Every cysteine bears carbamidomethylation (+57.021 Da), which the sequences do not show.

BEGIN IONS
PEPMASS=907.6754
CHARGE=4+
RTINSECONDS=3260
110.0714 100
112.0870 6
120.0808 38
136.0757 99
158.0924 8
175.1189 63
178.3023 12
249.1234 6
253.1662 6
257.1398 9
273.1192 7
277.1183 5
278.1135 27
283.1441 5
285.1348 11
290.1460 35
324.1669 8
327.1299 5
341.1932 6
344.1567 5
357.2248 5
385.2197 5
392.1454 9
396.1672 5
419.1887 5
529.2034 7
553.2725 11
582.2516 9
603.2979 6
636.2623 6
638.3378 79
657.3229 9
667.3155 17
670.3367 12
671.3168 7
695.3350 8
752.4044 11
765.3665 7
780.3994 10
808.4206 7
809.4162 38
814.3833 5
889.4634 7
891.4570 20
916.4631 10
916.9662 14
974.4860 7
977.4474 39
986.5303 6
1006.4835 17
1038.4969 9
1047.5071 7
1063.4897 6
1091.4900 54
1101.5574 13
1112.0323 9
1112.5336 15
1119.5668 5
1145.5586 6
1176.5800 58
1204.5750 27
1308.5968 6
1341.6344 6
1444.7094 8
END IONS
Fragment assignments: y1+ (175.1189), y2+ (290.1460), y3+ (419.1887), y4+ (582.2516), y5+ (695.3350), y6+ (808.4206), y10++ (670.3367), b3+ (278.1135), b7+ (765.3665), b9+ (977.4474), b10+ (1091.4900), b11+ (1204.5750), b12+ (1341.6344), b12++ (671.3168), y1-NH3+ (158.0924), y2-NH3+ (273.1192), y7-CH4SO+ (891.4570), y8-CH4SO+ (1006.4835), y10-CH4SO++ (638.3378), a10+ (1063.4897), a11+ (1176.5800), FE-CO internal (249.1234), HF-CO internal (257.1398), FE internal (277.1183), HF internal (285.1348), PDN internal (327.1299), PSR internal (341.1932), DIR internal (385.2197), FED internal (392.1454), HFED internal (529.2034), PSRPD internal (553.2725), PSRPDN internal (667.3155), imm. H (110.0714), imm. R-NH3 (112.0870), imm. F (120.0808), imm. Y (136.0757)
Peptide: GGYFPSRPDNIHFEDVDGVADIRDM[Oxidation]LLYEDR [good, 90%]
Precursor error: -0.3 ppm
Matched intensity: 77%
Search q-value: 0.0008
Precursor neutral mass: 3626.672 Da
Stretches of unproven order: G1-Y3, F4-R7, P8-D9, F13-D21, I22-M25

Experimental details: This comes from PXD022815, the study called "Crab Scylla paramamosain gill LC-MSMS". The biological material was derived from Scylla paramamosain. enzyme=trypsin. MS/MS on Orbitrap Fusion Lumos, fragmentation by HCD.